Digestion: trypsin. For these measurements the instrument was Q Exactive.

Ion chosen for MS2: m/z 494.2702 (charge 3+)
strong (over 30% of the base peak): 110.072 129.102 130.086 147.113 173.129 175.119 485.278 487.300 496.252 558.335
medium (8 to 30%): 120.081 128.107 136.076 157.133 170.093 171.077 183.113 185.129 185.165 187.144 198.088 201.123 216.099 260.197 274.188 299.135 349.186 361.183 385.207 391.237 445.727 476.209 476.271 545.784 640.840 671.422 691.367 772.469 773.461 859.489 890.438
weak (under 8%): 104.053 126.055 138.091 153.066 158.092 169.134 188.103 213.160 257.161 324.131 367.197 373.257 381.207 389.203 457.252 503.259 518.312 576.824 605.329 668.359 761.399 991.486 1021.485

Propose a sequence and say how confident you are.
VTEGRPHVVDMIK (prob. 0.98)

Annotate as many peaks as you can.
104.053 imm M | 110.072 imm H | 129.102 y1-H2O | 130.086 y1-NH3 | 147.113 y1 | 173.129 a2 | 183.113 b2-H2O | 201.123 b2 | 260.197 y2 | 389.203 b7^2 | 391.237 y3 | 545.784 b10^2 | 605.329 y5 | 640.840 y11^2 | 691.367 y12^2

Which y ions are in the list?
y1, y2, y3, y5, y11 and y12.

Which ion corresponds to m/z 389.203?
The m/z 389.203 peak is b7^2, meaning the first 7 residues (VTEGRPH), charge 2+.

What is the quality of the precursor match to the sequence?
The calculated m/z is 494.2695, so the error is +1.3 ppm.

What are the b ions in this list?
b2, b7 and b10.